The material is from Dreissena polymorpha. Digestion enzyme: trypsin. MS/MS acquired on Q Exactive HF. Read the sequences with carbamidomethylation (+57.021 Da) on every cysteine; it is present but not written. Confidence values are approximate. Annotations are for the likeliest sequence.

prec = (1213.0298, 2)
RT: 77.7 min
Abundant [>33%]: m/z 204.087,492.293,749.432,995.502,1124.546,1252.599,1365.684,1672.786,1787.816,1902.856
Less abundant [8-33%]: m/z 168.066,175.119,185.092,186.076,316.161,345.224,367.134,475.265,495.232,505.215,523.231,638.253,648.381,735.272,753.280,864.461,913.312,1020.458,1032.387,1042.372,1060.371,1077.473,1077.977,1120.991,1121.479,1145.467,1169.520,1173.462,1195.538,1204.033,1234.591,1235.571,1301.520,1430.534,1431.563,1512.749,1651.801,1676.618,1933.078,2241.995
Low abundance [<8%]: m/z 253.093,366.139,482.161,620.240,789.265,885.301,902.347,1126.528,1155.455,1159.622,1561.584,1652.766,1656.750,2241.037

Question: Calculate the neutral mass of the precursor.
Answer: Taking the proton mass 1.00728 off the m/z and then multiplying by 2 gives 2424.045 Da.

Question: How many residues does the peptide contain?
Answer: Number of residues: 22.

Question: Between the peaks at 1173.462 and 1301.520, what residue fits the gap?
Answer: Spacing 128.058 -> glutamine (Q), residue mass 128.059.

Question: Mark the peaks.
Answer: 175.12 (y1), 185.09 (b2), 253.09 (internal-HD), 345.22 (y3), 367.13 (internal-GGHD), 475.27 (y4-NH3), 492.29 (y4), 495.23 (a6), 505.22 (b6-H2O), 523.23 (b6), 620.24 (b7-H2O), 638.25 (b7), 648.38 (y6), 735.27 (b8-H2O), 749.43 (y7), 753.28 (b8), 864.46 (y8), 913.31 (b9), 995.50 (y9), 1020.46 (y17++), 1032.39 (a10), 1042.37 (b10-H2O), 1060.37 (b10), 1077.47 (y19++), 1077.98 (y19++ 13C), 1120.99 (y20++), 1124.55 (y10), 1145.47 (a11), 1155.46 (b11-H2O), 1169.52 (y21++), 1173.46 (b11), 1204.03 (parent-H2O++), 1234.59 (y11-H2O), 1235.57 (y11-NH3), 1252.60 (y11), 1301.52 (b12), 1365.68 (y12), 1512.75 (y13), 1672.79 (y14), 1676.62 (b15), 1787.82 (y15), 1902.86 (y16)

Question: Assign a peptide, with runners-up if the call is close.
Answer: SPSGGHDDCFIQEMDTGVFGIR
Est. probability: 99%
Alternatives: n/a

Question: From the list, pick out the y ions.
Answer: y1, y3, y4, y6, y7, y8, y9, y10, y11, y12, y13, y14, y15, y16, y17, y19, y20 and y21.

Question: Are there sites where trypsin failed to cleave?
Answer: None.

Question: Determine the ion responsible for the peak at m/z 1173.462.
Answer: The ion b11 accounts for m/z 1173.462: the first 11 residues (SPSGGHDDCFI), charge 1+.

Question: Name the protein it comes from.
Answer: Filamin-A (DPMN_032751, A0A9D4RKE0), residues 579 to 600.